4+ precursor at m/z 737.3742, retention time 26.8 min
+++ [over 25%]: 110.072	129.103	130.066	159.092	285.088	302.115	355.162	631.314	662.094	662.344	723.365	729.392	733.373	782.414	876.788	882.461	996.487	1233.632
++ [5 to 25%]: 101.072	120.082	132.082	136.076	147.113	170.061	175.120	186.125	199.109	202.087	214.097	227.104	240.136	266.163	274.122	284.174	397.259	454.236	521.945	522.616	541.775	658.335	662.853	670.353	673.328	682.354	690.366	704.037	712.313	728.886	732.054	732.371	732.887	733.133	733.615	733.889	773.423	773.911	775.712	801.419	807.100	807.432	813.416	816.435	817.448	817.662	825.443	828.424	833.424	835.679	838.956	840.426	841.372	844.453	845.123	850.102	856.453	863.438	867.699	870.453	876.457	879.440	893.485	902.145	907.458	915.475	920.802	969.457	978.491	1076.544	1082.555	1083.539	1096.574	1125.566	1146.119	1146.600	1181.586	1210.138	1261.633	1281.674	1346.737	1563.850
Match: WDPEQVEEEKIPALGTKYYSADIHK, probability 99%
Mass error: +7.8 ppm
Cleavages seen: 15 of 24
Observed mass: 2945.468 Da
Residues the ladder does not order: E7-K10, A13-K17, S20-D22
Ions assigned:
147.11 y1
284.17 y2
397.26 y3
670.35 y6
833.42 y7
996.49 y8
733.89 y13 2+
1563.85 y14
782.41 y14 2+
521.95 y14 3+
838.96 y15 2+
1096.57 y19 2+
1146.12 y20 2+
1210.14 y21 2+
807.10 y21 3+
850.10 y22 3+
882.46 y23 3+
662.09 y23 4+
920.80 y24 3+
302.12 b2
129.10 y1-H2O
266.16 y2-H2O
978.49 y8-H2O
773.42 y14-H2O 2+
773.91 y14-NH3 2+
274.12 a2
355.16 internal PEQ
101.07 immonium Q
110.07 immonium H
136.08 immonium Y
159.09 immonium W
662.34 y23 4+ 13C
807.43 y21 3+ 13C

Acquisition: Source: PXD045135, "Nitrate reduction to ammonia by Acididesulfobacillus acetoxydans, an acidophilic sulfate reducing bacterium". Organism of origin: Acididesulfobacillus acetoxydans. Recorded for this sample: strain: DSM 29876; material: cells; medium: anoxic basal medium with glycerol and yeast extract; time: mid-exponential phase; treatment: nitrate as electron acceptor (20 mM nitrate). Proteins were subjected to digestion with trypsin. Spectra from Orbitrap Exploris 480, fragmentation method HCD.